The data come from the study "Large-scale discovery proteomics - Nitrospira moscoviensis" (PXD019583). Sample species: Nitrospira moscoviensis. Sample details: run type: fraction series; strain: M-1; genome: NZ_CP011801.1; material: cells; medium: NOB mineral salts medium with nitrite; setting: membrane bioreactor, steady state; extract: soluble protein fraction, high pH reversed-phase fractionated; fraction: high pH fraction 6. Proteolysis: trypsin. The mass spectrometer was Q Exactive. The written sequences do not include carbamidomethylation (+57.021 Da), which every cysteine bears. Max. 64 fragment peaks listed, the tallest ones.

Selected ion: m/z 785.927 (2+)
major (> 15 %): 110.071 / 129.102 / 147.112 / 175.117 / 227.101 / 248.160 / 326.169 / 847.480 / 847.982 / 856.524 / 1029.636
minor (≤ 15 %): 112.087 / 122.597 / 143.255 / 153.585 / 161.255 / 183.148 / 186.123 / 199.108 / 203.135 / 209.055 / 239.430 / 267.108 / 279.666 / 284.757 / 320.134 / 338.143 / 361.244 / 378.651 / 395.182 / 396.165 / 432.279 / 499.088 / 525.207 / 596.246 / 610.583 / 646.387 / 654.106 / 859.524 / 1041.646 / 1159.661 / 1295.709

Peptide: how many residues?
Residue count: 15.

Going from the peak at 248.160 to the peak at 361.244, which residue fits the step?
The peaks are 113.084 apart, matching leucine or isoleucine (L/I) with residue mass 113.084.

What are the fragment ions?
110.071 is Imm-H, 129.102 is y1-H2O, 147.112 is y1, 248.160 is y2, 320.134 is int HEA-H2O, 338.143 is int HEA, 361.244 is y3, 395.182 is b3-H2O, 396.165 is b3-NH3, 432.279 is y4, 525.207 is b4-NH3, 596.246 is b5-NH3, 859.524 is y9, 1029.636 is y11, 1295.709 is y13

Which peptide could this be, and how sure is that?
QFHEAVGVTGLALTK (confidence 0.99)

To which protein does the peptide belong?
Signal recognition particle receptor FtsY (ftsY, A0A0K2GIP2), residues 244 to 258.

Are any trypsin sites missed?
None.